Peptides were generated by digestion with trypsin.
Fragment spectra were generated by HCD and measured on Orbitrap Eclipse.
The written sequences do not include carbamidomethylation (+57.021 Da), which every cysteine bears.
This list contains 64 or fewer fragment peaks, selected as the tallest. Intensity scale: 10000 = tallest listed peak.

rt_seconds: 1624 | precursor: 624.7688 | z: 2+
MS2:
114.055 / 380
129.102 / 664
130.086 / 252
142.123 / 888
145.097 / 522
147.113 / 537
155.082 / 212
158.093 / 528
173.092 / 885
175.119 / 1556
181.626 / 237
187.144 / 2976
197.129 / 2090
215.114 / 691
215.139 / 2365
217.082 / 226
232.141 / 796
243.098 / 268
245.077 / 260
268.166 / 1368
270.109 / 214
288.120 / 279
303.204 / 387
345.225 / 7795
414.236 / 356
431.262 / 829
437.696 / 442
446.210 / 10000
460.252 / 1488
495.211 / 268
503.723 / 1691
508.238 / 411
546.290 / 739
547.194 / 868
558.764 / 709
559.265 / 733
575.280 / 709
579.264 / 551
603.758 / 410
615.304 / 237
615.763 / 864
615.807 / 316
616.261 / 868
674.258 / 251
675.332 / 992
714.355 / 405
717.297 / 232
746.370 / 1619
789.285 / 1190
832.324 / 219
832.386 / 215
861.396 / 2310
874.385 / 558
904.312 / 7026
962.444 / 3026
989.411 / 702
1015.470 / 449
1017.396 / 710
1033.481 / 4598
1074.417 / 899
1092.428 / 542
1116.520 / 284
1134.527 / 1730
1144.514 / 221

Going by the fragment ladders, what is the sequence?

With a charge of 2+, the precursor at m/z 624.7688 amounts to 1247.523 Da as a neutral molecule.

Here is the y series, read from the C-terminus and starting from water plus a proton (19.018):
y1 175.119: +156.101 = R
y2 232.141: +57.022 = G
y3 345.225: +113.084 = L/I
y4 460.252: +115.027 = D
y5 575.280: +115.028 = D
From the final y ion to the full peptide (MH+): 673.25 = an unread stretch

b series read N-terminus first; origin at a proton (1.007):
b1 114.055: +113.048 = A with the terminal +42.01
b2 243.098: +129.043 = E
b ion 674.258: +431.160 = an unread stretch
b ion 789.285: +115.027 = D
b ion 904.312: +115.027 = D
b ion 1017.396: +113.084 = L/I
b ion 1074.417: +57.021 = G
MH+ less water exceeds the last b ion by 156.10, corresponding to R

Partial sequence: [+42.0106]-AE[431.160]DDLGR. Any L could be I.

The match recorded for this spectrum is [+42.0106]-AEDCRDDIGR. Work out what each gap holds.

The gap of 431.160 is DC[+57.0215]R, calculated 431.159.
Whole peptide: calculated 1247.520 Da, measured 1247.523.

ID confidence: 0.99
Peak annotations: b1 = 114.055 | y1-NH3 = 158.093 | y1 = 175.119 | y2-NH3 = 215.114 | internal-ED-CO = 217.082 | y2 = 232.141 | b2 = 243.098 | internal-ED = 245.077 | y3 = 345.225 | y7-NH3²⁺ = 437.696 | y7²⁺ = 446.210 | y4 = 460.252 | y8-NH3²⁺ = 495.211 | y8²⁺ = 503.723 | internal-DCRD = 547.194 | y5 = 575.280 | p-H2O²⁺ = 615.763 | p-NH3²⁺ = 616.261 | b5 = 674.258 | y6-NH3 = 714.355 | b6 = 789.285 | y7-NH3 = 874.385 | b7 = 904.312 | y8-NH3 = 989.411 | b8 = 1017.396 | b9 = 1074.417
Probable second peptide in the scan: ITATDAEDQGVK [z=2] - y1 = 147.113 | b2 = 215.139 | y3 = 303.204 | y4 = 431.262 | y5 = 546.290 | y6 = 675.332 | y7 = 746.370 | y8 = 861.396 | y9 = 962.444 | y10 = 1033.481 | y11 = 1134.527